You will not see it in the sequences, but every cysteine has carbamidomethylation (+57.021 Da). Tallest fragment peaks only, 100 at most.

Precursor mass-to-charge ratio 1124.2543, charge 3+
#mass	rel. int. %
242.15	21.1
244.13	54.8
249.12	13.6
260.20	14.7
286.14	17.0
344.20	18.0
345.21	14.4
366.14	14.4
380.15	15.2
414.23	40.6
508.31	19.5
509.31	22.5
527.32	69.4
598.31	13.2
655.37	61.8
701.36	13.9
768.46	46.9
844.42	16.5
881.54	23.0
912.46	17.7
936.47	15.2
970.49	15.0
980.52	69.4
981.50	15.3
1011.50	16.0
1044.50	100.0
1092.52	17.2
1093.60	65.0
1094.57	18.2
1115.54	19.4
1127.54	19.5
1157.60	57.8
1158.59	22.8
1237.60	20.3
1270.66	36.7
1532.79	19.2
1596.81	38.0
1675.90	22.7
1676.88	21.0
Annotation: 242.15 int IQ, 244.13 int DK, 249.12 int FT, 260.20 y2, 286.14 b3, 414.23 b4, 508.31 y4, 509.31 b5-H2O, 527.32 b5, 655.37 b6, 701.36 y13²⁺, 768.46 b7, 881.54 b8, 912.46 y8-H2O, 936.47 y17²⁺, 980.52 y10-CH4SO, 1044.50 y10, 1093.60 y11-CH4SO, 1115.54 y20-NH3²⁺, 1157.60 y11, 1270.66 y12
Candidate: VADKIQLIENM(ox)LDKVNEMIIGGGM(ox)AFTFLK
Est. probability: 65%
Alternatives: VADKIQLIENMLDKVNEM(ox)IIGGGM(ox)AFTFLK (prob. 25%)
These differ only in where the modification sits.
Protein match: Phosphoglycerate kinase (DPMN_103136, A0A9D4H9A4)
Species: Dreissena polymorpha
Observed mass: 3369.741 Da

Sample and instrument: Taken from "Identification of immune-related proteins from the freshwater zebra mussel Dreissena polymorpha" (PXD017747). Sample species: Dreissena polymorpha. The study looks for immune proteins of the zebra mussel Dreissena polymorpha by exposing pooled hemolymph ex vivo for 4 h to the protozoan Cryptosporidium parvum or to RNA poly I:C (a virus mimic), against unexposed controls. Hemocytes and plasma were analysed separately by label-free shotgun proteomics, with five replicates per condition and compartment. The peptides result from digestion with trypsin. The peptides were measured on Q Exactive HF.